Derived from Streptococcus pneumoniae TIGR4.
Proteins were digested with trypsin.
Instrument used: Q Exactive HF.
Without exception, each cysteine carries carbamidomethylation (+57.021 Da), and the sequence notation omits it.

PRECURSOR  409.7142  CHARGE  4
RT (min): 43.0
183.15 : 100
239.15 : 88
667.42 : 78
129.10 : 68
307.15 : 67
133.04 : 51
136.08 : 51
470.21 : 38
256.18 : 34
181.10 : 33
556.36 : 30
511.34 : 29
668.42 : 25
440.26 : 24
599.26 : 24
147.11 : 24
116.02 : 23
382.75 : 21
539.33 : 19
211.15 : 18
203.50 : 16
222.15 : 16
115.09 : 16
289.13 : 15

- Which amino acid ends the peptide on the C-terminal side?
  That is lysine (K).

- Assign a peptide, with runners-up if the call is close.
  VRPSVKPICEYCK
Confidence: 0.99

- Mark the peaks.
  129.10 = y1-H2O; 133.04 = imm(C(cam)); 136.08 = imm(Y); 147.11 = y1; 183.15 = internal PI-CO; 211.15 = internal PI; 239.15 = b2-NH3; 256.18 = b2; 289.13 = y2-H2O; 307.15 = y2; 382.75 = b7++; 440.26 = b4; 470.21 = y3; 511.34 = a5; 539.33 = b5; 599.26 = y4; 667.42 = b6

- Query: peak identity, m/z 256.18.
  m/z: 256.18 | Ion: b2 | Description: the first 2 residues (VR), charge 1+

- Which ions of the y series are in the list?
  y1, y2, y3 and y4.